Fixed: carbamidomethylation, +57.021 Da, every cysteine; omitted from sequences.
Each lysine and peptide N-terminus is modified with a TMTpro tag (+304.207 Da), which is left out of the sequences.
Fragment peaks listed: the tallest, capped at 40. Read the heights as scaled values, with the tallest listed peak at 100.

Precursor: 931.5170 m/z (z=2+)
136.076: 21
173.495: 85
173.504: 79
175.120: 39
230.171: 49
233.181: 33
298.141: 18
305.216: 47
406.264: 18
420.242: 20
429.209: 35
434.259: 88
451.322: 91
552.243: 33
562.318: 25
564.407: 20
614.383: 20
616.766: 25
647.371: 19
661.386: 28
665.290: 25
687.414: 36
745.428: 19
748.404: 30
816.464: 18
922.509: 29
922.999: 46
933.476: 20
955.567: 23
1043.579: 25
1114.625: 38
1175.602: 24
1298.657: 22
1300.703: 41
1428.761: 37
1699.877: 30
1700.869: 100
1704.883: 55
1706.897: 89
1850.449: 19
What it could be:
1. EQWANLEQLSAIR	90%
Mods: only the fixed ones | Calculated mass: 1861.0019 Da | Precursor mass error: +9.4 ppm | Share of listed intensity explained: 37% | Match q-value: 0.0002 | Organism: Mus musculus | Measured neutral mass: 1861.019 Da
Fragment ions: 434.259 b1+ | 305.216 cleaved tag | 922.999 precursor-NH3++ | 1300.703 y11+ | 175.120 y1+ | 1114.625 y10+ | 1428.761 y12+ | 687.414 y6+ | 748.404 b3+ | 922.509 precursor-H2O++ | 1043.579 y9+ | 562.318 b2+ | 1175.602 b7+ | 933.476 b5+ | 406.264 a1+ | 816.464 y7+

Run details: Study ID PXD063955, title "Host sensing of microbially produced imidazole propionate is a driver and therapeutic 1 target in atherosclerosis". Species sampled: Mus musculus. The proteins had been digested by trypsin. MS instrument: Orbitrap Fusion | fragmentation: HCD.